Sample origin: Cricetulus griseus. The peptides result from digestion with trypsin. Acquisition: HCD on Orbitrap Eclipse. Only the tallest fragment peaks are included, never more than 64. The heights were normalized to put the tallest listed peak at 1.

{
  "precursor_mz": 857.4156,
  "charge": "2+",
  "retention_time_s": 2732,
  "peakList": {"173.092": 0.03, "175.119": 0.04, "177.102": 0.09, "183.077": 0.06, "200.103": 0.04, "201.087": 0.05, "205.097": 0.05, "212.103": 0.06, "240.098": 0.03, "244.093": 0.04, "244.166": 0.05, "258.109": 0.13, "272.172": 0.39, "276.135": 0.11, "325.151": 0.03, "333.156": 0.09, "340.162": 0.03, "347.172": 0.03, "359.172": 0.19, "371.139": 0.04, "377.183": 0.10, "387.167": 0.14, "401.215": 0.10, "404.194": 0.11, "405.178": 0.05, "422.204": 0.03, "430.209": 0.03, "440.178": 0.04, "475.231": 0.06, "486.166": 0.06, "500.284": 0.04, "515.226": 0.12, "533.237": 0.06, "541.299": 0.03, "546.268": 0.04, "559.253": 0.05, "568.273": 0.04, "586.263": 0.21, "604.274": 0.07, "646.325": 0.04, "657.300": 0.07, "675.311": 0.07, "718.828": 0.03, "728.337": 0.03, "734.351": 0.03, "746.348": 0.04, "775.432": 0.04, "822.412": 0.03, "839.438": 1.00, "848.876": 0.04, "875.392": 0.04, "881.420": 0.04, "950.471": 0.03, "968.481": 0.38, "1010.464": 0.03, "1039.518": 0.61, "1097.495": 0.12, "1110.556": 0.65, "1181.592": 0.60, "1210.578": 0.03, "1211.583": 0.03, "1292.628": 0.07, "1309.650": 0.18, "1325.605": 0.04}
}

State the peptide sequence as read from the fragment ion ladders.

Precursor at m/z 857.4156 and 2+, hence neutral mass 1712.817 Da.

Start at 19.018 (water plus a proton) and follow the y series from the C-terminus:
y1 175.119: +156.101 = R
y2 272.172: +97.053 = P
y3 401.215: +129.043 = E
y4 500.284: +99.069 = V
y(n) 839.438: +339.154 = a gap (residues unknown)
y(n) 968.481: +129.043 = E
y(n) 1039.518: +71.037 = A
y(n) 1110.556: +71.038 = A
y(n) 1181.592: +71.036 = A
y(n) 1309.650: +128.058 = Q
Between the last y ion and the whole peptide (MH+): 404.17 = a gap (residues unknown)

Starting from a proton (1.007), the b series reads from the N-terminus:
b2 201.087: +200.080 = possibly A + E
b3 258.109: +57.022 = G
b4 405.178: +147.069 = F
b5 533.237: +128.059 = Q
b6 604.274: +71.037 = A
b7 675.311: +71.037 = A
b8 746.348: +71.037 = A
b9 875.392: +129.044 = E

Putting the steps together: <200.080>GFQAAAE<339.154>VEPR. This is not a full sequence.

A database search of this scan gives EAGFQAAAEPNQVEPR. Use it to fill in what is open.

- EA: calculated 200.080, observed 200.080
- PNQ: calculated 339.154, observed 339.154
The whole peptide comes to 1712.812 Da, against 1712.817 measured.

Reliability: very high
Annotation:
ion	m/z
y7	839.438
y10	1110.556
y9	1039.518
y11	1181.592
y2	272.172
y8	968.481
b6-H2O	586.263
y12	1309.650
b4-H2O	387.167
b3	258.109
b5-H2O	515.226
int AGFQ	404.194
int FQ	276.135
y3	401.215
a4	377.183
int GFQ	333.156
int GF-CO	177.102
b7-H2O	657.300
b6	604.274
y12-NH3	1292.628
b7	675.311
b5	533.237
int PN	212.103
b2-H2O	183.077
int GF	205.097
b2	201.087
b4	405.178
b9	875.392
y12-H2O++	646.325
y4	500.284
y1	175.119
int QA	200.103
int PNQVE	568.273
b8	746.348
b8-H2O	728.337
y7-NH3	822.412
y8-H2O	950.471
a2	173.092
int FQA	347.172
b3-H2O	240.098
int PNQ	340.162